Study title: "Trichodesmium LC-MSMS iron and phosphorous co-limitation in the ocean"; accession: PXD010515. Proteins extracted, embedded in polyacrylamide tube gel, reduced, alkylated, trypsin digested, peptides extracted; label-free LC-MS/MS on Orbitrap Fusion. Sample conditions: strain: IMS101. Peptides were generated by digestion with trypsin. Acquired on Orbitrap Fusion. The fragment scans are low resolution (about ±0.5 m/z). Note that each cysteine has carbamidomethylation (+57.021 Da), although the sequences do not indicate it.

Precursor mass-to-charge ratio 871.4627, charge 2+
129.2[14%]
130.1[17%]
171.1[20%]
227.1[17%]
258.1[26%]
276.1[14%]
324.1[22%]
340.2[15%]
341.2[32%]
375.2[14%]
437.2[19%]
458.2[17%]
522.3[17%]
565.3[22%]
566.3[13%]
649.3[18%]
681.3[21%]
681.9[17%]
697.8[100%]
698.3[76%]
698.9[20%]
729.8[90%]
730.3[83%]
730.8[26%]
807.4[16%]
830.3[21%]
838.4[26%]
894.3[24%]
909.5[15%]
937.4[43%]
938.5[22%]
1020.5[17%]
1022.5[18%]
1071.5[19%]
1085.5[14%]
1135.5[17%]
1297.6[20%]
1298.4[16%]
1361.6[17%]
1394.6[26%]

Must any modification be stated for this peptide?
Yes. Mods: oxidation on M12.

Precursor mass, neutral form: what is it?
1740.911 Da, obtained as 2 × (m/z − 1.00728).

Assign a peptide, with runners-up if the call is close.
GLLPPELQSWVM(+15.99)VEK [high, 99%]

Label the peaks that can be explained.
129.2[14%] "y1-H2O+"
130.1[17%] "y1-NH3+"
171.1[20%] "b2+"
227.1[17%] "?"
258.1[26%] "y2-H2O+"
276.1[14%] "y2+"
324.1[22%] "?"
340.2[15%] "?"
341.2[32%] "?"
375.2[14%] "y3+"
437.2[19%] "?"
458.2[17%] "?"
522.3[17%] "y4+"
565.3[22%] "?"
566.3[13%] "?"
649.3[18%] "?"
681.3[21%] "y11++"
681.9[17%] "?"
697.8[100%] "?"
698.3[76%] "?"
698.9[20%] "?"
729.8[90%] "y12++"
730.3[83%] "?"
730.8[26%] "?"
807.4[16%] "y6+"
830.3[21%] "?"
838.4[26%] "?"
894.3[24%] "y7+"
909.5[15%] "?"
937.4[43%] "?"
938.5[22%] "?"
1020.5[17%] "?"
1022.5[18%] "y8+"
1071.5[19%] "?"
1085.5[14%] "?"
1135.5[17%] "y9+"
1297.6[20%] "?"
1298.4[16%] "?"
1361.6[17%] "y11+"
1394.6[26%] "?"